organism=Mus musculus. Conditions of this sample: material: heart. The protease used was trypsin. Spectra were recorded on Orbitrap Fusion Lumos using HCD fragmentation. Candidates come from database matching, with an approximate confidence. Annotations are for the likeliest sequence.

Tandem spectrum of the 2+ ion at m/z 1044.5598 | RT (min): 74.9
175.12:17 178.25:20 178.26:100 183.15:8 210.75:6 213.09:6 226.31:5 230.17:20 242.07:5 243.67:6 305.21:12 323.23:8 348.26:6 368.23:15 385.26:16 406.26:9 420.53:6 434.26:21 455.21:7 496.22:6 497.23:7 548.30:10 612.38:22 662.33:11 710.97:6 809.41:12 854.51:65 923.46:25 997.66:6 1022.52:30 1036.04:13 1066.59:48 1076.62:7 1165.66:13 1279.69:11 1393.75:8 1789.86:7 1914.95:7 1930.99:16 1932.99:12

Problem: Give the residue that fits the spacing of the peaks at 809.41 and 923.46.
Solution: A difference of 114.05 is observed; it matches asparagine (N), residue mass 114.04.

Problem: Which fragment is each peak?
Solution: y1 +R at 175.12, y3 +PI at 385.26, y5 +LN at 612.38, y7 +LE at 854.51, y9 +PD at 1066.59, y10 +V at 1165.66, y11 +N at 1279.69, y12 +N at 1393.75, b1 +[TMTpro]-E at 434.26, b2 +N at 548.30, b4 +FN at 809.41, b5 +N at 923.46, b6 +V at 1022.52, y3-NH3 at 368.23, a1 at 406.26, precursor-NH3²⁺ at 1036.04, internal PD at 213.09, internal PDLE at 455.21, intact tag at 305.21

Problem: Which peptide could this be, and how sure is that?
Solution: [TMTpro]-ENFNNVPDLELNPIR
Estimated confidence: almost certain, 99%

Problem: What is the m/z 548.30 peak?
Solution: m/z 548.30 is due to b2, that is, the first 2 residues (EN), charge 1+.

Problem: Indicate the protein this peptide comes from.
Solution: Calcineurin B homologous protein 3 (Tesc, Q9JKL5), residues 45 to 59.

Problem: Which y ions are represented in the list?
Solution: y1, y3, y5, y7, y9, y10, y11 and y12.

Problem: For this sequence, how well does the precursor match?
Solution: Compared with the calculated m/z (1044.5559), the error amounts to +3.8 ppm.